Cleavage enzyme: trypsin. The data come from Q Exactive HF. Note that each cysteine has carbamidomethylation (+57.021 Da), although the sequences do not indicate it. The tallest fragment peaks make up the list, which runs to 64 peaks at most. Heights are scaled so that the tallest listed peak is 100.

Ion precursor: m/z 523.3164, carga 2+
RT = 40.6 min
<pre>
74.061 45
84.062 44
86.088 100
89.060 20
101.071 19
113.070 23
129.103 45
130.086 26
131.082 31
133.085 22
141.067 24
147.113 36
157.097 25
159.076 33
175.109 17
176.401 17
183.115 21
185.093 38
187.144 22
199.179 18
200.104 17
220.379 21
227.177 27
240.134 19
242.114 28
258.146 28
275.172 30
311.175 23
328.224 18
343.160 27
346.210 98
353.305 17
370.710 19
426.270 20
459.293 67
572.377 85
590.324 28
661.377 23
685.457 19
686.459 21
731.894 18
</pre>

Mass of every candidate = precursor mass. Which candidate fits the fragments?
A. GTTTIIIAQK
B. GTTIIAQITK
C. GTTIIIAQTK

A: GTTTIIIAQK. Ion matches (b and y): 7 for A, 2 for B and 2 for C.

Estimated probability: 99%
Peak identities: 74.061 -> immonium T | 101.071 -> immonium Q | 129.103 -> y1-H2O | 130.086 -> y1-NH3 | 131.082 -> a2 | 141.067 -> b2-H2O | 147.113 -> y1 | 159.076 -> b2 | 199.179 -> int(II-CO) | 200.104 -> int(AQ) | 227.177 -> int(II) | 242.114 -> b3-H2O | 258.146 -> y2-NH3 | 275.172 -> y2 | 328.224 -> int(TII) | 343.160 -> b4-H2O | 346.210 -> y3 | 426.270 -> int(IIAQ) | 459.293 -> y4 | 572.377 -> y5 | 685.457 -> y6